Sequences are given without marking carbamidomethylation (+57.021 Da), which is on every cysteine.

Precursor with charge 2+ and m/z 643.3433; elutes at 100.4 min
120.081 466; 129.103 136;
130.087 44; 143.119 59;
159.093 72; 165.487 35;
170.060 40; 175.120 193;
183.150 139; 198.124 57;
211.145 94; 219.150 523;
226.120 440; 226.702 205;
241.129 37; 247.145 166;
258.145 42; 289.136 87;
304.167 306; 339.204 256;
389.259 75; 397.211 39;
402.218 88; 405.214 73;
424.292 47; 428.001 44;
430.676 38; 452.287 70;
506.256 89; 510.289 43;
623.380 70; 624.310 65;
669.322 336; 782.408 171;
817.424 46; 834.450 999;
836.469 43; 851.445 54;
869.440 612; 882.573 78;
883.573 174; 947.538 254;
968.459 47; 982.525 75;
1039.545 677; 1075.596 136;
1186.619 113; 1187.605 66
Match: VFGLSLYTTER, 99%
PTMs: none
Chemical formula: C59H92N14O18
Mass error: +0.5 ppm
Bond coverage: 10 of 10
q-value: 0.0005
Neutral mass: 1284.672 Da
Cleavage: one end was not made by the enzyme
Stretches of unproven order: none
Ion assignments: 120.081 (imm F) | 175.120 (y1) | 219.150 (a2) | 247.145 (b2) | 258.145 (int. GLS) | 304.167 (b3) | 405.214 (y3) | 506.256 (y4) | 669.322 (y5) | 782.408 (y6) | 869.440 (y7) | 982.525 (b9) | 1039.545 (y9) | 1186.619 (y10)

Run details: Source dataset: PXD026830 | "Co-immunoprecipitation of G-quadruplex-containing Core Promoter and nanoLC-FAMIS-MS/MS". Species: Homo sapiens. The study asks how G-quadruplex structures in core promoter DNA influence transcription by identifying nuclear proteins that bind a biotin-labeled G4-forming core promoter DNA. Pull-downs with HEK293T nuclear extract were done with or without the G4-stabilizing ligand TMPyP4 (20 µM). Recorded for this sample: strain: HEK293T; material: nuclear extract; extract: pull-down with biotinylated G4-containing core promoter DNA; treatment: vehicle (DMSO). Digestion protease: trypsin. These are HCD spectra acquired on Orbitrap Exploris 480.